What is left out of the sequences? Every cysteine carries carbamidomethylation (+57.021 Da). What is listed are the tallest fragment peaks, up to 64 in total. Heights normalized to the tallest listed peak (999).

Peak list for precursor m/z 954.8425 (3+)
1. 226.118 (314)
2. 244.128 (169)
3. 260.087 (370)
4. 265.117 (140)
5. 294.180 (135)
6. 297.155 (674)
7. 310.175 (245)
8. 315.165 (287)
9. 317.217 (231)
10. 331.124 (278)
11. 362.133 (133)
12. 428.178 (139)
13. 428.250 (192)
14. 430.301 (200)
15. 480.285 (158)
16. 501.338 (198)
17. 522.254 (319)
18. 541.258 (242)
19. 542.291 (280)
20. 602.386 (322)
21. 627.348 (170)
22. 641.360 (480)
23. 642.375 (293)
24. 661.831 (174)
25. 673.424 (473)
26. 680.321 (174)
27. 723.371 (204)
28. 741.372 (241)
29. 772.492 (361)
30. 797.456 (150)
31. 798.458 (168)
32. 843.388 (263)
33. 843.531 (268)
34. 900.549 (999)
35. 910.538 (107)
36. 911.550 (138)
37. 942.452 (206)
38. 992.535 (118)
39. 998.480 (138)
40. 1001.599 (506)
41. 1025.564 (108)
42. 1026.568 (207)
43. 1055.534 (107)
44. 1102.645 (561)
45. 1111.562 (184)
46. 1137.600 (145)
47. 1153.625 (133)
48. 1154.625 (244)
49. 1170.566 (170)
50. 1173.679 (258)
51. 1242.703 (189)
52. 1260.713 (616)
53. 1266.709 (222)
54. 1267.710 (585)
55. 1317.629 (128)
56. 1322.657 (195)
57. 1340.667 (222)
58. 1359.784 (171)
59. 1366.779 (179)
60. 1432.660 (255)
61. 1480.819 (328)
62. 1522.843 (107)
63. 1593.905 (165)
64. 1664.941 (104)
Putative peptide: SGDAPITVQ(deam)QLGTAYVSATTGAVATALGLK - toss-up, 50%; alternatively SGDAPITVQQ(deam)LGTAYVSATTGAVATALGLK - toss-up, 50%
Protein match: Sideroflexin-3 (Sfxn3, Q91V61)
Position in protein: 136-165
Taxon: Mus musculus
Neutral mass: 2861.506 Da
Assigned peaks for the first candidate: 226.118 (int ATA-H2O); 244.128 (int ATA); 260.087 (b3); 317.217 (y3); 331.124 (b4); 428.178 (b5); 430.301 (y4); 501.338 (y5); 541.258 (b6); 602.386 (y6); 673.424 (y7); 723.371 (b8-H2O); 741.372 (b8); 772.492 (y8); 843.531 (y9); 900.549 (y10); 998.480 (b10); 1001.599 (y11); 1102.645 (y12); 1111.562 (b11); 1173.679 (y13); 1242.703 (y14-H2O); 1260.713 (y14); 1266.709 (y26^2); 1322.657 (b14-H2O); 1340.667 (b14); 1359.784 (y15); 1522.843 (y16)

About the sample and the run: Source organism: Mus musculus. Sample details: genotype: wild type. Digestion protease: trypsin. Spectra from Q Exactive Plus, fragmentation method HCD.